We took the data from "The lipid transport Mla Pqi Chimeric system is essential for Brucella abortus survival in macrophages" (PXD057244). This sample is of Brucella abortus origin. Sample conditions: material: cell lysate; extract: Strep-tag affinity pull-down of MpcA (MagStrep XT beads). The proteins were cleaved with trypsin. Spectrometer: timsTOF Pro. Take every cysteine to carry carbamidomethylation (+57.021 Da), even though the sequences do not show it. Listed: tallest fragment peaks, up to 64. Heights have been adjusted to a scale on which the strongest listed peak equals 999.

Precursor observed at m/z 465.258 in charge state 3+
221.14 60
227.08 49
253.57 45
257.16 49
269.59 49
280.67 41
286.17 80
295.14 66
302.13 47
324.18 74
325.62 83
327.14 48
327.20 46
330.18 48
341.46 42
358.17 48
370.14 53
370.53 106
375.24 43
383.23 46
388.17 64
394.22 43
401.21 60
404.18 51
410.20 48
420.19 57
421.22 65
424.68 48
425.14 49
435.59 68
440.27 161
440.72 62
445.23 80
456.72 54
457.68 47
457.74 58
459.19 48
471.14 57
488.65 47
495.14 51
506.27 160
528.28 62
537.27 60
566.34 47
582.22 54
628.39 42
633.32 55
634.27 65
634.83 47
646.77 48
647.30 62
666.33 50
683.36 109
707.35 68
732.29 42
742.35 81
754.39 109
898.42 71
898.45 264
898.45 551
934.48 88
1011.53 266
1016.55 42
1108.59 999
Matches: {"TALPLGSAQDHKR": 0.99}
Mods: none
Formula: C59H100N20O19
Monoisotopic mass: 1392.7474 Da
Cleavages seen: 7 of 12
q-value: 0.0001
Source protein: Phosphoribosylamine--glycine ligase (purD, Q57EV1)
Location: 202-214
Taxon: Brucella abortus
Measured neutral mass: 1392.752 Da
Peaks accounted for: b4 383.23, y7^2+ 421.22, y3 440.27, y8-H2O^2+ 440.72, y9^2+ 506.27, b11-H2O^2+ 537.27, y5-NH3 666.33, y5 683.36, y6 754.39, y8 898.45, y9 1011.53, y10 1108.59